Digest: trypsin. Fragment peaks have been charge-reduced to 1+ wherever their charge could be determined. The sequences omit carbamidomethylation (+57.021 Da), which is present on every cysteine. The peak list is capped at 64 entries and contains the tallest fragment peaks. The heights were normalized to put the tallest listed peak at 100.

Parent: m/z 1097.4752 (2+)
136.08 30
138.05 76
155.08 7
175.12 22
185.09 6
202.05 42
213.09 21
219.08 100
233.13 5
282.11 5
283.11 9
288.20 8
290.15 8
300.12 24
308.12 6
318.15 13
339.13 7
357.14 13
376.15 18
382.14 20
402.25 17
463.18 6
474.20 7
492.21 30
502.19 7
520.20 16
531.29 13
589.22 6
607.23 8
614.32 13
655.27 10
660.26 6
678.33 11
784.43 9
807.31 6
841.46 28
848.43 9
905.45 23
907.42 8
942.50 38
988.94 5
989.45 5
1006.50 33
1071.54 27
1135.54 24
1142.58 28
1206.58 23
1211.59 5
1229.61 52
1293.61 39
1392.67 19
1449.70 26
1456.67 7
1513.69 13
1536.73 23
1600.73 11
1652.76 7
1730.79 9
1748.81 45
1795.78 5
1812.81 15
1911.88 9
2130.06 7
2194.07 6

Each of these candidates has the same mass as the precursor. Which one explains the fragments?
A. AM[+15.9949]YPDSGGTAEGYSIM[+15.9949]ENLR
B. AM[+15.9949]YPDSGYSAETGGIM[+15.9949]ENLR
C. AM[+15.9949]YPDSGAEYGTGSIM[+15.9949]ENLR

The peptide is AM[+15.9949]YPDSGYSAETGGIM[+15.9949]ENLR (B). Per candidate, the matched b and y ions number 11 for A, 16 for B and 11 for C.

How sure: very high
Peak identities:
136.08 → imm Y
155.08 → b2-CH4SO
175.12 → y1
219.08 → b2
282.11 → internal PDS-H2O
288.20 → y2
300.12 → internal PDS
308.12 → internal SGY
318.15 → b3-CH4SO
357.14 → internal PDSG
376.15 → internal YPD
382.14 → b3
402.25 → y3
463.18 → internal YPDS
520.20 → internal PDSGY
531.29 → y4
607.23 → internal PDSGYS
614.32 → y5-CH4SO
784.43 → y7-CH4SO
841.46 → y8-CH4SO
848.43 → y7
905.45 → y8
942.50 → y9-CH4SO
1006.50 → y9
1071.54 → y10-CH4SO
1135.54 → y10
1142.58 → y11-CH4SO
1206.58 → y11
1229.61 → y12-CH4SO
1293.61 → y12
1392.67 → y13-CH4SO
1449.70 → y14-CH4SO
1456.67 → y13
1513.69 → y14
1536.73 → y15-CH4SO
1600.73 → y15
1748.81 → y17-CH4SO
1795.78 → y17-NH3
1812.81 → y17
1911.88 → y18-CH4SO